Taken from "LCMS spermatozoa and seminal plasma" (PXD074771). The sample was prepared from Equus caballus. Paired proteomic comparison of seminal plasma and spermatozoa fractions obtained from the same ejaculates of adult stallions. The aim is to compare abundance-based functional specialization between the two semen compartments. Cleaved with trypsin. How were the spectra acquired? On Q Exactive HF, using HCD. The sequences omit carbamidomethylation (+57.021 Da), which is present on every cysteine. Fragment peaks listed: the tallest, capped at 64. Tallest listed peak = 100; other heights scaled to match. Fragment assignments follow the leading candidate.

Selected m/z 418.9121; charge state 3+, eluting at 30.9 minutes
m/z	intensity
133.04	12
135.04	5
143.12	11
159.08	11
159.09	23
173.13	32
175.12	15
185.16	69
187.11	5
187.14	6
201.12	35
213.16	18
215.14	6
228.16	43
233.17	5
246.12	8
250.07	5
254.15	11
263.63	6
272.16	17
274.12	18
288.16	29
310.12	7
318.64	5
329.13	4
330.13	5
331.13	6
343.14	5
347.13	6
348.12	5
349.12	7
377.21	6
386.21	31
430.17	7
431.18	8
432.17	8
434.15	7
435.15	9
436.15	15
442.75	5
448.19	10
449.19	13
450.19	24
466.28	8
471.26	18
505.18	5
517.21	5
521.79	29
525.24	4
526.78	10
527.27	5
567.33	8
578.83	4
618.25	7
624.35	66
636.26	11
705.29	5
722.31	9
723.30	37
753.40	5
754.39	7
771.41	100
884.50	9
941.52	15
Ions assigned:
175.12	y1 +R
466.28	y3 +YK
567.33	y4 +T
624.35	y5 +G
771.41	y6 +F
386.21	y6^2
884.50	y7 +I
442.75	y7^2
941.52	y8 +G
471.26	y8^2
521.79	y9^2 +T
213.16	b2 +VL
753.40	y6-H2O
754.39	y6-NH3
377.21	y6-H2O^2
185.16	a2
159.08	internal-TG
187.14	internal-LT-CO
215.14	internal-LT
254.15	internal-LTG-H2O
272.16	internal-LTG
Proposed peptide: VLTGIFGTYKR
Assignment confidence: 0.99
Modified residues: none; Molecular formula: C59H95N15O15; Calculated mass: 1253.7132 Da; Mass error: +1.0 ppm; Matched intensity: 48%; Cleavages seen: 8 of 10; Observed mass: 1253.714 Da; Order not fixed by the main ion series: V1-L2, Y9-K10